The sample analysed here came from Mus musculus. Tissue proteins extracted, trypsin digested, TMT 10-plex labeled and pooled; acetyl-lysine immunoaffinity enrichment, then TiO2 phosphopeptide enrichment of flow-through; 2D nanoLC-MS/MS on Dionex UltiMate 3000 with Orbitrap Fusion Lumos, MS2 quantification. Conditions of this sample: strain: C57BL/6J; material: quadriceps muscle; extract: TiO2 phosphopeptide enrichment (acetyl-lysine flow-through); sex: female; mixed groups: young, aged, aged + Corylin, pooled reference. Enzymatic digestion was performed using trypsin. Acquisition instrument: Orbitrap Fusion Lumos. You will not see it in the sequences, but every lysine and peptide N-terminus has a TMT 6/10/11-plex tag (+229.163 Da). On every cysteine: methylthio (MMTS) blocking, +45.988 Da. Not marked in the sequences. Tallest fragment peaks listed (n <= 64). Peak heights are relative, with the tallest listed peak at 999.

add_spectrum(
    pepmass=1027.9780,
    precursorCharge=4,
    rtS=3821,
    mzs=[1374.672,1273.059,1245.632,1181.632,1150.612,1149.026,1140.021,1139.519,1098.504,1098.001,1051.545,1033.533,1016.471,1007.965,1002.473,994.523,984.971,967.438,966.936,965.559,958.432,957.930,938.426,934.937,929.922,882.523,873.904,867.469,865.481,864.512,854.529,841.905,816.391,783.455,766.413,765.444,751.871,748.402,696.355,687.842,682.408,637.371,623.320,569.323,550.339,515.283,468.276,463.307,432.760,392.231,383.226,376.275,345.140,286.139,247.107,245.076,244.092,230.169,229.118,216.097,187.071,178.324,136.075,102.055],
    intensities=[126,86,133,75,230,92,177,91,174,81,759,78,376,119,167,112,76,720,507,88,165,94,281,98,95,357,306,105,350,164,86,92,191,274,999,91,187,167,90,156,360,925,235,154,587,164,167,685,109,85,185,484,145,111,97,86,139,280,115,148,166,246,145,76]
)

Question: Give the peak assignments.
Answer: 376.275 y1+, 463.307 y2+, 550.339 y3+, 637.371 y4+, 766.413 y5+, 865.481 y6+, 994.523 y7+, 1051.545 y8+, 1150.612 y9+, 468.276 b2+, 569.323 b3+, 682.408 b4+, 783.455 b5+, 392.231 b5++, 882.523 b6+, 515.283 b7++, 1245.632 b9+, 623.320 b9++, 1374.672 b10+, 687.842 b10++, 751.871 b11++, 816.391 b12++, 873.904 b13++, 938.426 b14++, 966.936 b15++, 1016.471 b16++, 1098.001 b17++, 748.402 y5-H2O+, 1033.533 y8-H2O+, 765.444 b5-H2O+, 383.226 b5-H2O++, 864.512 b6-H2O+, 432.760 b6-H2O++, 965.559 b7-CH4SO+, 1181.632 b9-CH4SO+, 957.930 b15-H2O++, 958.432 b15-NH3++, 1007.965 b16-NH3++, 1139.519 b18-H2O++, 1140.021 b18-NH3++, 854.529 a6+, 187.071 internal EG, 216.097 internal TN, 229.118 internal EV, 244.092 internal NE, 245.076 internal DE, 286.139 internal EGV, 345.140 internal TNE, 102.055 Imm-E, 136.075 Imm-Y, 230.169 intact tag, 967.438 b15++ isotope, 1098.504 b17++ isotope

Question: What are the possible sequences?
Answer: THTLTVM(ox)TDEQEDEGVYTCVATNEVGEVESSSK (prob. 99%)

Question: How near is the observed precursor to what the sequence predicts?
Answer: Referenced to the computed m/z of 1027.9786, the error is -0.6 ppm.

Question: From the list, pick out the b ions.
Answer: b2, b3, b4, b5, b6, b7, b9, b10, b11, b12, b13, b14, b15, b16 and b17.